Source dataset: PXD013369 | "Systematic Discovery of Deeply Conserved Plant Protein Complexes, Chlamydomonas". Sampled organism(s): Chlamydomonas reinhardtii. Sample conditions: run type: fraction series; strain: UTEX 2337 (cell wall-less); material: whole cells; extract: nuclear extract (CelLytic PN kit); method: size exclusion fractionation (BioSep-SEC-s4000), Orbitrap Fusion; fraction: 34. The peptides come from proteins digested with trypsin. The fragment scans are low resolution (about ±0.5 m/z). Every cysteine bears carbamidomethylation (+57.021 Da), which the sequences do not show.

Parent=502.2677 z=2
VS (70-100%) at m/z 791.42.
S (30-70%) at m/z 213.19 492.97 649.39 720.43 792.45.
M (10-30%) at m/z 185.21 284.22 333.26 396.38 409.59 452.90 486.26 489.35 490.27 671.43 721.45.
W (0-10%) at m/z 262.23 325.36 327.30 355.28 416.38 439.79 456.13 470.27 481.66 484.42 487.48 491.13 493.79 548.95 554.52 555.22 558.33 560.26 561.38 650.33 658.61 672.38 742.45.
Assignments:
* 262.23 = y2 +SR
* 333.26 = y3 +A
* 489.35 = y5 +GV
* 649.39 = y6 +C
* 325.36 = y6++
* 720.43 = y7 +A
* 791.42 = y8 +A
* 396.38 = y8++
* 452.90 = y9++ +L
* 213.19 = b2 +VL
* 284.22 = b3 +A
* 355.28 = b4 +A
* 671.43 = b7 +CGV
* 742.45 = b8 +A
* 185.21 = a2
* 327.30 = a4
* 492.97 = parent-H2O++
* 650.33 = y6 iso1
* 672.38 = b7 iso1
* 721.45 = y7 iso1
* 792.45 = y8 iso1
Candidate peptides:
1. VLAACGVASR (99%)
Chemical formula: C41H74N14O13S
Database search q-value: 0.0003
Source protein: RNA-binding S4 domain-containing protein (CHLRE_02g095121v5, A0A2K3E1S1)
Location: 103-112
Measured neutral mass: 1002.521 Da